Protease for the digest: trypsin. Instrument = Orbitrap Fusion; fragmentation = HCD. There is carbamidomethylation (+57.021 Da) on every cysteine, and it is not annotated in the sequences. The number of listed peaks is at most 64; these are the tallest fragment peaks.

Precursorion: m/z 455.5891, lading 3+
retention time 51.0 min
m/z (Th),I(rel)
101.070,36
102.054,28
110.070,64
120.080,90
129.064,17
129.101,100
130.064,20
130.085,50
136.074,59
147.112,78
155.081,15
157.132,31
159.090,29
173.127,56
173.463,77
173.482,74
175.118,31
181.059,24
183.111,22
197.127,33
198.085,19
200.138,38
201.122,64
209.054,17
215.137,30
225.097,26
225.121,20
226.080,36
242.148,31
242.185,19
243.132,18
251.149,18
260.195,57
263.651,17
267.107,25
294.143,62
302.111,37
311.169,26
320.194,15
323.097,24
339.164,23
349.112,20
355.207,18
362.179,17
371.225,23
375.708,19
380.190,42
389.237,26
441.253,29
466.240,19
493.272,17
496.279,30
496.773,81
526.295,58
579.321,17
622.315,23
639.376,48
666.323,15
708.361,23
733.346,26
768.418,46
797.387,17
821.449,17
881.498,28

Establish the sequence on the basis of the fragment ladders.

Converting the precursor at m/z 455.5891 (3+) to neutral mass gives 1363.745 Da.

y series, read from the C-terminus, beginning at water plus a proton (19.018):
y1 147.112: +128.094 = K
y2 260.195: +113.083 = L/I
y3 389.237: +129.042 = E
y4 526.295: +137.058 = H
y5 639.376: +113.081 = L/I
y6 768.418: +129.042 = E
y7 881.498: +113.080 = L/I
Taking the last y ion from MH+ leaves 483.25 = a gap, left open

Reading, N- to C-terminus: [483.25 Da]LELHELK (unresolved stretches are given as masses). L is written for L/I.

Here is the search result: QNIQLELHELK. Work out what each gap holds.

QNIQ weighs 483.244, for the gap of 483.25.
Whole peptide: calculated 1363.746 Da, measured 1363.745.

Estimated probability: 99%
Ion assignments: y(1) at 147.112, y(2) at 260.195, y(3) at 389.237, y(4) at 526.295, y(4) 2+ at 263.651, y(5) at 639.376, y(5) 2+ at 320.194, y(6) at 768.418, y(7) at 881.498, y(7) 2+ at 441.253, y(1)-H2O at 129.101, y(1)-NH3 at 130.085, y(2)-H2O at 242.185, y(3)-H2O at 371.225, y(6)-H2O 2+ at 375.708, y(8)-H2O 2+ at 496.279, y(8)-NH3 2+ at 496.773, b(2)-H2O at 225.097, b(2)-NH3 at 226.080, b(3)-NH3 at 339.164, b(4)-H2O at 466.240, b(5)-H2O at 579.321, b(6)-H2O at 708.361, b(7)-H2O at 821.449, a(1) at 101.070, int. ELH-H2O at 362.179, int. ELH at 380.190, int. LELH at 493.272, E immonium at 102.054, H immonium at 110.070